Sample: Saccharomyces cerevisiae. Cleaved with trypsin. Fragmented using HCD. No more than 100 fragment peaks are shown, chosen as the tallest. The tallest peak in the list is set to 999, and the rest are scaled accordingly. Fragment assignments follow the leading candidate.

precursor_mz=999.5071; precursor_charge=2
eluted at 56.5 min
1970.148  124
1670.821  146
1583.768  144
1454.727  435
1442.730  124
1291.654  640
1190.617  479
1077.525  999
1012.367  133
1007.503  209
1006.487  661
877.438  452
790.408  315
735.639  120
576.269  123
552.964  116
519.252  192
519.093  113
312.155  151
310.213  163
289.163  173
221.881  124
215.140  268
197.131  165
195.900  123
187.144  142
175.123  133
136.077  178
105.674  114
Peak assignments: 136.077 (Imm-Y); 175.123 (y1); 187.144 (a2); 197.131 (b2-18); 215.140 (b2); 289.163 (y2); 310.213 (b3-18); 519.252 (y4); 790.408 (y7); 877.438 (y8); 1006.487 (y9); 1077.525 (y10); 1190.617 (y11); 1291.654 (y12); 1454.727 (y13); 1583.768 (y14)
Peptide: ITLSEYTLAESGTITENR
Confidence: 99%
Elemental formula: C85H140N22O33; Calculated monoisotopic mass: 1996.9953 Da; Mass error: +2.2 ppm; Matched intensity: 76%; Cleavages seen: 12 of 17; Protein: Ubiquitin carboxyl-terminal hydrolase 16 (UBP16, Q02863); Residues: 370-387; Order not fixed by the main ion series: I1-T2, L3-S4, G12-I14, T15-E16